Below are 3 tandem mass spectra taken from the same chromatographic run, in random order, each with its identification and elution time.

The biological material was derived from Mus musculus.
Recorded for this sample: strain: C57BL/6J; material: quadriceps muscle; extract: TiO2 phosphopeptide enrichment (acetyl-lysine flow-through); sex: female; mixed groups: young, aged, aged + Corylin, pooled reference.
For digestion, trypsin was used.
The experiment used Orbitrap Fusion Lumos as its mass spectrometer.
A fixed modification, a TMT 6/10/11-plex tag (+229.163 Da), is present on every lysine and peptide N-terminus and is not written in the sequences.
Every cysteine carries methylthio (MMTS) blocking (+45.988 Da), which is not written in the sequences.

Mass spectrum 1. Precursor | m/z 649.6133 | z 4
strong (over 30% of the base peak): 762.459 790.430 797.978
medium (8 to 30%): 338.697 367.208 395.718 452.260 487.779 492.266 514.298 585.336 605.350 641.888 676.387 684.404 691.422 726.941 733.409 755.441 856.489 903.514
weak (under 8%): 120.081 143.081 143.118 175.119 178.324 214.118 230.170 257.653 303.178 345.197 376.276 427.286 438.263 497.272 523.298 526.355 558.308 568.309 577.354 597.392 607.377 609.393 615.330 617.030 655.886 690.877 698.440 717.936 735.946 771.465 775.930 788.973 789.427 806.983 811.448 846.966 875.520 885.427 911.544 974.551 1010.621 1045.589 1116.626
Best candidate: DFLAGGIAAAVS(ph)KTAVAPIER
Reliability: 99%
Annotated peaks: 120.081 [imm F]; 143.081 [int(AA)]; 175.119 [y1]; 214.118 [int(AAA)]; 230.170 [cleaved tag]; 257.653 [y4²⁺]; 345.197 [b1]; 492.266 [b2]; 497.272 [y4-NH3]; 514.298 [y4]; 568.309 [y5-NH3]; 577.354 [a3]; 585.336 [y5]; 605.350 [b3]; 607.377 [y9²⁺]; 641.888 [y10-H3PO4²⁺]; 676.387 [b4]; 684.404 [y6]; 690.877 [y10²⁺]; 691.422 [y11-H3PO4²⁺]; 726.941 [y12-H3PO4²⁺]; 733.409 [b5]; 755.441 [y7]; 762.459 [y13-H3PO4²⁺]; 775.930 [y12²⁺]; 790.430 [b6]; 797.978 [y14-H3PO4²⁺]; 811.448 [y13²⁺]; 846.966 [y14²⁺]; 856.489 [y8]; 875.520 [a7]; 903.514 [b7]; 911.544 [y17-H3PO4²⁺]; 974.551 [b8]; 1045.589 [b9]; 1116.626 [b10]
Elution time: 73.2 minutes

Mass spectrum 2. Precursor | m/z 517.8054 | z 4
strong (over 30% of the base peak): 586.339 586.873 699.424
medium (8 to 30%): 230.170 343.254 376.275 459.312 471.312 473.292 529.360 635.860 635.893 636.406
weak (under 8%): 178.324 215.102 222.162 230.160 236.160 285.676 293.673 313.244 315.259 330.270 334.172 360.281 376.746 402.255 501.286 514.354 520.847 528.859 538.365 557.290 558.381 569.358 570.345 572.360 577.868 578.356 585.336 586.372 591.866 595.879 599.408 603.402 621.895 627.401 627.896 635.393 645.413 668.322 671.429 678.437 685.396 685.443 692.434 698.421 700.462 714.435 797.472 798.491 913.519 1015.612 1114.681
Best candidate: LQDLVDKLQT(ph)K
Reliability: 99%
Annotated peaks: 215.102 [int(VD)]; 230.160 [y2-H3PO4²⁺]; 230.170 [cleaved tag]; 315.259 [a1]; 334.172 [y3-H2O²⁺]; 343.254 [b1]; 376.275 [y1]; 459.312 [y2-H3PO4]; 471.312 [b2]; 473.292 [int(DK)]; 529.360 [y5-H3PO4²⁺]; 557.290 [y2]; 572.360 [int(VDK)]; 586.339 [b3]; 586.372 [int(DKL)]; 586.873 [y6-H3PO4²⁺]; 599.408 [int(KLQ)]; 635.860 [y6²⁺]; 635.893 [b7²⁺]; 636.406 [y7-H3PO4²⁺]; 668.322 [y3-NH3]; 671.429 [a4]; 685.396 [y7²⁺]; 685.443 [int(LVDK)]; 692.434 [b8²⁺]; 699.424 [b4]; 700.462 [y4-H3PO4]; 714.435 [int(DKLQ)]; 798.491 [b5]; 913.519 [b6]
Elution time: 69.2 minutes

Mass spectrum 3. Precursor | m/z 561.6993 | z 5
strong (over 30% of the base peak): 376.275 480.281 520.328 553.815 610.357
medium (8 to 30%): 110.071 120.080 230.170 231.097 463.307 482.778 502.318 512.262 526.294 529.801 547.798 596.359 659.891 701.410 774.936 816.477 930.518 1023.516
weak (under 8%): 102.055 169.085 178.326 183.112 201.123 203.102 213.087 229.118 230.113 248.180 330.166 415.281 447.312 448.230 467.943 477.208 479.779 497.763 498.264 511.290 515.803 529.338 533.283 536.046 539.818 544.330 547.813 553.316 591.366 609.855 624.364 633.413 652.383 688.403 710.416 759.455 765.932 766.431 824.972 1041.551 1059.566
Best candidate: EKGADFLVTEVENGGS(ph)LGSK
Reliability: 99%
Annotated peaks: 102.055 [imm E]; 120.080 [imm F]; 183.112 [int(VT-H2O)]; 201.123 [int(VT)]; 203.102 [int(TE-CO)]; 213.087 [int(TE-H2O)]; 229.118 [int(EV)]; 230.170 [cleaved tag]; 231.097 [int(TE)]; 330.166 [int(VTE)]; 376.275 [y1]; 463.307 [y2]; 480.281 [b5²⁺]; 502.318 [y3-H2O]; 520.328 [y3]; 553.815 [b6²⁺]; 610.357 [b7²⁺]; 633.413 [y4]; 659.891 [b8²⁺]; 701.410 [b9-H2O²⁺]; 710.416 [b9²⁺]; 759.455 [y6-H3PO4]; 765.932 [b10-H2O²⁺]; 766.431 [b10-H2O²⁺ M+1]; 774.936 [b10²⁺]; 816.477 [y7-H3PO4]; 930.518 [y8-H3PO4]; 1059.566 [y9-H3PO4]
Elution time: 65.6 minutes